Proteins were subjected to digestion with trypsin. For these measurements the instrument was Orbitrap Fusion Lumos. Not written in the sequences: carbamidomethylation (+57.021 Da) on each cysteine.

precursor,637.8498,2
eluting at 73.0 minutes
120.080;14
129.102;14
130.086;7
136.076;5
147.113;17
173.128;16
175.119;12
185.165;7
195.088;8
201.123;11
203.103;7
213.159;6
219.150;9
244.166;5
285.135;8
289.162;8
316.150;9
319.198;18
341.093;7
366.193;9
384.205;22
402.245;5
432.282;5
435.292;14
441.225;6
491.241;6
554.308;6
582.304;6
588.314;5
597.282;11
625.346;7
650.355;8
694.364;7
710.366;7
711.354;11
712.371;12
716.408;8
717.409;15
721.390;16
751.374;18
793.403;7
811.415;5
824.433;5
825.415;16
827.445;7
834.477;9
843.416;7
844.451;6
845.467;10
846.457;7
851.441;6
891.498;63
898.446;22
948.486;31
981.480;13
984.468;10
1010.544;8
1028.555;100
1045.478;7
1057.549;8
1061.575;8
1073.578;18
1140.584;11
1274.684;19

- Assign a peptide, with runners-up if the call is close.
  VFHGLASMITAK
Assignment confidence: very strong

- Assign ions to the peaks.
  Imm-F = 120.08 | y1-H2O+ = 129.10 | y1-NH3+ = 130.09 | y1+ = 147.11 | internal-HG = 195.09 | y2-NH3+ = 201.12 | a2+ = 219.15 | internal-FH = 285.14 | y3+ = 319.20 | b3-H2O+ = 366.19 | b3+ = 384.21 | y4+ = 432.28 | b4+ = 441.23 | b5+ = 554.31 | y11++ = 588.31 | b6+ = 625.35 | y6+ = 650.36 | b7-H2O+ = 694.36 | b7+ = 712.37 | y7+ = 721.39 | b8-H2O+ = 825.42 | y8+ = 834.48 | b8+ = 843.42 | y9+ = 891.50 | y10-H2O+ = 1010.54 | y10+ = 1028.56 | b10+ = 1057.55 | precursor+ = 1274.68

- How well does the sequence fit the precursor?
  m/z calculated: 637.8499. Resulting error: -0.2 ppm.

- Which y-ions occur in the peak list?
  y1, y3, y4, y6, y7, y8, y9, y10 and y11.